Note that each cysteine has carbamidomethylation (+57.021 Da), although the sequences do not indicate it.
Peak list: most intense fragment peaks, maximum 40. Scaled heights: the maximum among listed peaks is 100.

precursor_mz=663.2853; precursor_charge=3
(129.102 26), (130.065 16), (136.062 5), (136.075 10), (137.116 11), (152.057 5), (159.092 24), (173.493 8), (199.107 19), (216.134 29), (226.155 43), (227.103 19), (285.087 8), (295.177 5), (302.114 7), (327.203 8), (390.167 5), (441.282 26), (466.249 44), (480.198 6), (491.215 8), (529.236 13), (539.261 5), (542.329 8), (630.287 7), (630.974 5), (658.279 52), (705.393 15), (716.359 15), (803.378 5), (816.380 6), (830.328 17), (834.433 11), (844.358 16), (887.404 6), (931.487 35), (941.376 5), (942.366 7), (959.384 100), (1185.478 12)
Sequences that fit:
  NREEEWDPEYTPKS[Phospho]K (confident)
Mods: phosphorylation on S14 | Chemical formula: C83H123N22O33P | Theoretical neutral mass: 1986.8361 Da | Error: -1.0 ppm | Intensity explained: 85% | From protein: Thyroid hormone receptor-associated protein 3 (THRAP3, Q9Y2W1) | Precursor neutral mass: 1986.834 Da | Order not shown by the fragments: N1-E4, P8-E9, Y10-T11, P12-K15
Annotated peaks:
(129.102 26) "y1-H2O", (130.065 16) "none", (136.062 5) "none", (136.075 10) "none", (137.116 11) "none", (152.057 5) "none", (159.092 24) "immonium W", (173.493 8) "none", (199.107 19) "int TP", (216.134 29) "y2-H3PO4", (226.155 43) "int PK", (227.103 19) "int PE", (285.087 8) "none", (295.177 5) "none", (302.114 7) "int WD", (327.203 8) "int TPK", (390.167 5) "int PEY", (441.282 26) "y4-H3PO4", (466.249 44) "y8-H3PO4++", (480.198 6) "b7++", (491.215 8) "int PEYT", (529.236 13) "b4", (539.261 5) "y4", (542.329 8) "y5-H3PO4", (630.287 7) "a5", (630.974 5) "none", (658.279 52) "b5", (705.393 15) "y6-H3PO4", (716.359 15) "int PEYTPK", (803.378 5) "y6", (816.380 6) "none", (830.328 17) "none", (834.433 11) "y7-H3PO4", (844.358 16) "b6", (887.404 6) "none", (931.487 35) "y8-H3PO4", (941.376 5) "b7-H2O", (942.366 7) "b7-NH3", (959.384 100) "b7", (1185.478 12) "b9"

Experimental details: The specimen is from Homo sapiens. The instrument was Orbitrap Fusion.